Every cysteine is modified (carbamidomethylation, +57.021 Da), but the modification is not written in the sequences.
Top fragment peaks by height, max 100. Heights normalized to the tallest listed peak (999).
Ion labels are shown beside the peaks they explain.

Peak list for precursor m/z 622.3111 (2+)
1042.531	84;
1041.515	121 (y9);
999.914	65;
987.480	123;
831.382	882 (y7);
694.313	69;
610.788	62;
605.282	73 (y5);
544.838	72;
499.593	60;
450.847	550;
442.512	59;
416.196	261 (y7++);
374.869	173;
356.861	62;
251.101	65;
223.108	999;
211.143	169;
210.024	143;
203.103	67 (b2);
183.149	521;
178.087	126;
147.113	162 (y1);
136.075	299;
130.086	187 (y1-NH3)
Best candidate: TTPLPENTNEK, 90%
Formula: C52H86N14O21
Calculated monoisotopic mass: 1242.6092 Da
Backbone bonds with an ion: 4 of 10
Measured neutral mass: 1242.608 Da
Stretches of unproven order: P3-L4, P5-E6, N7-E10

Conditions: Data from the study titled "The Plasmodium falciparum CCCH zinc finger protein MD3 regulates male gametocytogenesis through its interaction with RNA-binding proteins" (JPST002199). The study asks how the CCCH zinc finger protein MD3 controls male gametocyte development in Plasmodium falciparum. Proximity labelling (BioID) of MD3 in gametocytes, followed by mass spectrometry of the biotinylated proteins, was used to map its interaction network. BioID proximity labelling in gametocytes, streptavidin enrichment of biotinylated proteins, then LC-MS/MS proteomics. Sample conditions: organism: Plasmodium falciparum. Protein cleavage by trypsin. Fragmentation technique: HCD.